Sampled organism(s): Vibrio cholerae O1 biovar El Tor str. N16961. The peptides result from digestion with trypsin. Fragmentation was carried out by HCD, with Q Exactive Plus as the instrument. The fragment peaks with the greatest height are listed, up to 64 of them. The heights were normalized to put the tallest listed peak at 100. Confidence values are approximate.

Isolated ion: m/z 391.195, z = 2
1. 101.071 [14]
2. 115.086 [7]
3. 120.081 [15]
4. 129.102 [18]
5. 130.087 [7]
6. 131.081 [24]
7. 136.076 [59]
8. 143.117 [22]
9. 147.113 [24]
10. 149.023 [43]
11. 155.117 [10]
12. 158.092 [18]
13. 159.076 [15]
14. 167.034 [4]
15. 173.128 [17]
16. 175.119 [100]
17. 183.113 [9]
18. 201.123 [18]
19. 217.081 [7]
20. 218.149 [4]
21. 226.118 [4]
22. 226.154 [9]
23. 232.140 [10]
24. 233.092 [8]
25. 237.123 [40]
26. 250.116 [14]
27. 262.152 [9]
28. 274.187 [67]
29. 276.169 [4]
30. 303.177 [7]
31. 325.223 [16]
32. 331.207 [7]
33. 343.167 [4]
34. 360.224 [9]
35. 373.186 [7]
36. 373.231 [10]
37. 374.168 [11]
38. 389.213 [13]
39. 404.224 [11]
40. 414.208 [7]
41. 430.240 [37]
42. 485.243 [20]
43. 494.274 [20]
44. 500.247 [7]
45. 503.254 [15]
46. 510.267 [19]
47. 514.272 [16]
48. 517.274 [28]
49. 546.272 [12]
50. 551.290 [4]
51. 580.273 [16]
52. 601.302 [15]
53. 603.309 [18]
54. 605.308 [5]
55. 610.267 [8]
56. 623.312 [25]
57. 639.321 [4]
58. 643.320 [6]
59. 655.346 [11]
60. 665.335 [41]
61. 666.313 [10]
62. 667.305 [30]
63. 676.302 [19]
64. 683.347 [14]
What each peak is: 175.119 [y1] | 232.140 [y2] | 331.207 [y3] | 494.274 [y4] | 623.312 [y5] | 159.076 [b2] | 158.092 [y1-NH3] | 605.308 [y5-H2O] | 131.081 [a2] | 136.076 [immonium Y]
Candidate: SAEYVGR [98%]
Modified residues: none
Formula: C33H52N10O12
Intensity explained: 26%
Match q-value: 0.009
Protein: Elongation factor P (efp, Q9KNS1)
Position in protein: 180-186
Species: Vibrio cholerae
Measured neutral mass: 780.375 Da
Residues whose order the peaks leave open: S1-A2